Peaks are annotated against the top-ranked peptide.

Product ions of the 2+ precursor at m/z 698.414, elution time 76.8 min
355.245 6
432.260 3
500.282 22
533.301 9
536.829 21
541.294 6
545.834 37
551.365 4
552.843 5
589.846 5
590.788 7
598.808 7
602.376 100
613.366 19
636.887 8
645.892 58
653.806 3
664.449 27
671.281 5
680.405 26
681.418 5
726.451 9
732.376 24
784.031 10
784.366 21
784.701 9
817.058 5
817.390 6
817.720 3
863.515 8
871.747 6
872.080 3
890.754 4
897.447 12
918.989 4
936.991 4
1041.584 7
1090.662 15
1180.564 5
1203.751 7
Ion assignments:
732.376  y7+
1041.584  y10+
355.245  b3+
551.365  b5+
664.449  b6+
1090.662  b10+
545.834  b10++
1203.751  b11+
602.376  b11++
645.892  b12++
536.829  b10-H2O++
636.887  b12-H2O++
Peptide: VVRPVLPESLISS
Certainty: 99%
Elemental formula: C63H110N16O19
Calculated mass: 1394.8133 Da
Bond coverage: 6 of 12
Peptide ends: one end was not made by the enzyme

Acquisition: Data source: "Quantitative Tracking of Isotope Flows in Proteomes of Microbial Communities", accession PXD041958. Recorded for this sample: organism: acid mine drainage microbial community; material: biofilm; time: time point 0; setting: laboratory bioreactor, 40 °C, aerobic. Peptides were generated by digestion with trypsin. Recorded with CID fragmentation (instrument: LTQ Orbitrap Velos).